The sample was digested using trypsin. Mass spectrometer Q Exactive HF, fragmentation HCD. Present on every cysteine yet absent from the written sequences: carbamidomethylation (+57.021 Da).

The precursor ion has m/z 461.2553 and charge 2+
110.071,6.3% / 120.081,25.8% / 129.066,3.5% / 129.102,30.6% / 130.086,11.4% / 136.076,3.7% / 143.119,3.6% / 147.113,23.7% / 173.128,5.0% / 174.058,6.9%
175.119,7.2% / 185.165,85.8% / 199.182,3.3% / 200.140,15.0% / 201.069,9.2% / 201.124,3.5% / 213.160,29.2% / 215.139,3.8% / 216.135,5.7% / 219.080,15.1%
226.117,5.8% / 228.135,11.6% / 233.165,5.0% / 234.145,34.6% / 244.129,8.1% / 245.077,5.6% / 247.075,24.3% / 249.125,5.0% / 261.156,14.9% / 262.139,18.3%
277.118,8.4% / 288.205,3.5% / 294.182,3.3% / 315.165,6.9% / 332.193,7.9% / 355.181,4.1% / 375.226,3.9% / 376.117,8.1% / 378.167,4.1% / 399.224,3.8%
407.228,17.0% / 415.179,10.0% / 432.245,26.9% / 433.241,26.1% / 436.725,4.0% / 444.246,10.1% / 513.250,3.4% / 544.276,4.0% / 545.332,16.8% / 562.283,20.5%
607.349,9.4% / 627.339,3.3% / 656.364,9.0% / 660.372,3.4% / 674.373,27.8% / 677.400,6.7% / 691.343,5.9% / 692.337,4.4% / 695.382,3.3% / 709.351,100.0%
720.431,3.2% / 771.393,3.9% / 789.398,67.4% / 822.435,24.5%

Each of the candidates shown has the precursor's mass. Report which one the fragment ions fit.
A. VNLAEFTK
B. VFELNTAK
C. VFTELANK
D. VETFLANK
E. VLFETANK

E = VLFETANK. b and y ions matched to peaks: 2 for A, 3 for B, 4 for C, 4 for D and 9 for E.

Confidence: 0.99
Interpreted peaks:
709.351 → y6
185.165 → a2
129.102 → y1-H2O
213.160 → b2
433.241 → y4
120.081 → Imm-F
822.435 → y7
147.113 → y1
562.283 → y5
261.156 → y2
130.086 → y1-NH3
277.118 → internal FE
244.129 → y2-NH3
332.193 → y3
315.165 → y3-NH3
691.343 → y6-H2O
249.125 → internal FE-CO
378.167 → internal FET
355.181 → y6^2+
544.276 → y5-H2O
Likely interfering peptide: MDELGIDK [z=2] - b2 247.075, y2 262.139, y3 375.226, b3 376.117, y4 432.245, y5 545.332, y6 674.373, y7 789.398